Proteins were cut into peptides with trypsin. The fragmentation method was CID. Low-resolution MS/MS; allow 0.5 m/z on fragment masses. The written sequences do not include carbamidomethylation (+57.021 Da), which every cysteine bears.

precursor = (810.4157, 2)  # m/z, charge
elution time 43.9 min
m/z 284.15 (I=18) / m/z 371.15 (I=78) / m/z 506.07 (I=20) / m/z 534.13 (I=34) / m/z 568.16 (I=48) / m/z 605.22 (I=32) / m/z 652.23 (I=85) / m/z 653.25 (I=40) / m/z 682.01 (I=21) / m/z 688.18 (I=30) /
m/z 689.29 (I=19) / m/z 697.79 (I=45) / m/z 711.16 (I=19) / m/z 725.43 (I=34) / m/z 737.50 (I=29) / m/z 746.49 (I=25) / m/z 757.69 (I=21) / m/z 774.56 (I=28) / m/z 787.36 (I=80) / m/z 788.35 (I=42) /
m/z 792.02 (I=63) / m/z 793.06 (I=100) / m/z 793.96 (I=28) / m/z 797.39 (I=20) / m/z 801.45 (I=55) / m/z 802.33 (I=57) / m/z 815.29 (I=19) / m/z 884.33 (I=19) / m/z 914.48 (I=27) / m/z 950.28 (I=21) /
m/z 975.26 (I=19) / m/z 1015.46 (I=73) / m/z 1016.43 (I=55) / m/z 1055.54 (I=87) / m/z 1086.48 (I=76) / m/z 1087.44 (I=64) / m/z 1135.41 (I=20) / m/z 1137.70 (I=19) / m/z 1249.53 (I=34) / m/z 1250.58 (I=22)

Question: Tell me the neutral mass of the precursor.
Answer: Taking the proton mass 1.00728 off the m/z and then multiplying by 2 gives 1618.817 Da.

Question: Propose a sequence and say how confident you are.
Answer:
1) CPLYATVYPTGIHK 99%

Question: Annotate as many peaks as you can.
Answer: 652.23 y6; 371.15 b3; 1086.48 y10; 1015.46 y9; 1087.44 y10 M+1; 802.33 prec-NH3²⁺; 1016.43 y9 M+1; 801.45 prec-H2O²⁺; 653.25 y6 M+1; 1249.53 y11; 534.13 b4; 605.22 b5; 688.18 b6-H2O; 737.50 b13²⁺; 914.48 y8; 1250.58 y11 M+1; 682.01 y12²⁺; 950.28 b8-H2O; 506.07 a4; 797.39 y7-H2O; 815.29 y7; 284.15 y2

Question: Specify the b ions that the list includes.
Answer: b3, b4, b5 and b13.

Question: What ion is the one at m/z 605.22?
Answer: The identity of the m/z 605.22 peak is b5: the first 5 residues (CPLYA), charge 1+.